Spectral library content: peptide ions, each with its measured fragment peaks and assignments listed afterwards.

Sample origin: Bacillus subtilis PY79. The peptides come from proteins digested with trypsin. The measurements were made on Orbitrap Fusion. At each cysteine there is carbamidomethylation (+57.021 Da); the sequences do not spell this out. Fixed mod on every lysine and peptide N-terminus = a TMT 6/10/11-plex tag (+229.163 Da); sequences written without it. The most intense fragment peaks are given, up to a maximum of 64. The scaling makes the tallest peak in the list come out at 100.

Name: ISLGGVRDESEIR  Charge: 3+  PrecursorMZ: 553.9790
259.267(100)
458.294(69)
1659.923(68) parent
1502.804(63)
230.171(55) intact tag
376.277(49)
1372.747(46)
579.384(46)
1001.542(43)
1344.737(42)
288.204(35) y2
821.512(29)
692.469(27)
872.502(27)
442.324(26)
401.272(25)
244.166(24)
657.414(24) b5
175.119(24) y1
287.172(23)
270.145(21)
702.417(20)
110.071(19)
1100.609(19)
748.352(17) y6
973.534(17)
844.501(17)
638.384(16)
674.422(15)
290.195(15)
310.115(13)
687.371(13)
620.374(13)
1243.691(13) b10
551.389(13)
415.288(13)
329.240(12)
1215.607(12)
633.323(12) y5
475.346(12)
430.289(11) b2
1187.610(11)
673.374(10)
313.245(10)
1317.681(10) y12
1027.613(10) b8
423.200(10)
373.277(10)
751.405(10)
120.081(9)
1082.598(9)
441.267(9)
367.230(9)
793.516(9)
887.425(9) y7-NH3
983.529(8)
631.416(8)
504.279(8) y4
819.396(8)
1156.657(8) b9
1064.669(8)
343.255(7) b1
600.394(7) b4
930.596(7)
Posterior probability: 99%

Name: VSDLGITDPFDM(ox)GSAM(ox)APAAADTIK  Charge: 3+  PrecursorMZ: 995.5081
1030.564(100) b8
259.266(82)
1015.602(68) y8
701.405(58) b5
531.299(40) b3
376.276(40) y1
178.230(33)
230.171(32) intact tag
590.409(31) y3
814.489(31) b6
705.437(22) y4
915.537(21) b7
786.493(20) a6
360.157(20) int DPF
847.511(19) y6
489.361(16) y2
776.475(15) y5
644.384(14) b4
1086.636(13) y9
1012.554(10) b8-H2O
1389.707(10) b11
329.240(10) b1
240.134(9) int APA
507.192(8) int PFDM(ox)
918.547(7) y7
301.244(7) a1
169.097(7) int AP
263.070(6) int DM(ox)
416.272(6) b2
605.384(5)
1169.675(5) y10-CH4SO
120.081(5) Imm-F
248.181(5)
217.134(5)
897.533(5) b7-H2O
426.198(4) int PAAAD
176.160(4)
110.072(4)
508.301(4) y8²⁺
998.584(4)
1283.573(4)
1087.859(4)
141.102(4) int AP-CO
311.172(4) int APAA
974.479(4)
389.114(4)
676.282(3)
313.244(3)
475.185(3) int DPFD
633.238(3)
219.080(3) int AM(ox)
138.055(3)
757.681(3)
528.256(3)
182.045(3)
702.347(3)
700.407(3)
509.237(3)
443.152(3)
546.383(3)
407.748(2)
188.159(2)
314.409(2)
545.097(2)
Posterior probability: 99%

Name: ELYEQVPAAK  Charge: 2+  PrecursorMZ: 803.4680
259.268(100)
615.405(41) y4
230.171(32) intact tag
892.463(24) b5
359.214(20) b1
764.406(15) b4
376.277(14) y1
472.299(13) b2
120.081(10)
635.362(9) b3
447.314(8) y2
991.531(7) b6
331.219(6) a1
830.517(6)
864.469(5) a5
781.432(5)
1244.710(5)
906.490(4)
444.304(4) a2
458.278(4)
176.160(4)
714.475(4) y5
1316.754(4)
701.369(4)
1449.767(4)
607.366(4) a3
1443.810(4)
736.409(4) a4
1448.783(3)
963.535(3) a6
188.160(3)
1174.674(3)
186.088(3)
1172.682(3)
518.352(3) y3
288.135(2)
1428.797(2)
658.378(2)
1057.655(2)
586.341(2)
719.332(2)
633.394(2)
1216.714(2)
101.071(2) Imm-Q
1085.642(2)
842.530(2) y6
138.055(2)
343.255(2)
1372.767(2)
1558.844(2)
457.279(2)
248.182(2)
399.168(2)
974.465(2)
315.260(2)
825.513(2) y6-NH3
622.362(2)
421.173(2) int YEQ
270.109(2)
178.235(2)
136.076(2) Imm-Y
1155.657(2)
175.119(1)
297.120(1)
Posterior probability: 99%

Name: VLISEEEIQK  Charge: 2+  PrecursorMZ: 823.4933
259.267(100)
230.171(41) intact tag
376.277(15) y1
329.240(13) b1
442.324(13) b2
1029.570(9) b7
301.245(9) a1
504.337(6) y2
1487.855(6)
1091.583(6) y7
900.528(5) b6
188.160(5)
555.409(5) b3
176.160(5)
248.182(4)
571.368(3)
110.071(3)
617.422(3) y3
343.256(3)
1317.750(3) y9
771.486(3) b5
136.076(2)
746.464(2) y4
642.441(2) b4
1204.668(2) y8
875.509(2) y5
1001.575(2) a7
178.231(2)
175.119(2)
1142.654(2) b8
345.198(2)
414.329(2) a2
120.081(2)
315.261(2)
786.414(1)
532.295(1)
728.421(1)
652.318(1)
475.169(1) int SEEE
527.414(1) a3
475.346(1)
574.334(1)
1416.817(1)
150.097(1)
317.259(1)
751.386(1)
872.532(1) a6
199.181(1)
1004.550(1) y6
456.341(1)
229.167(1)
1270.726(1) b9
615.333(1)
313.245(1)
158.137(1)
Posterior probability: 99%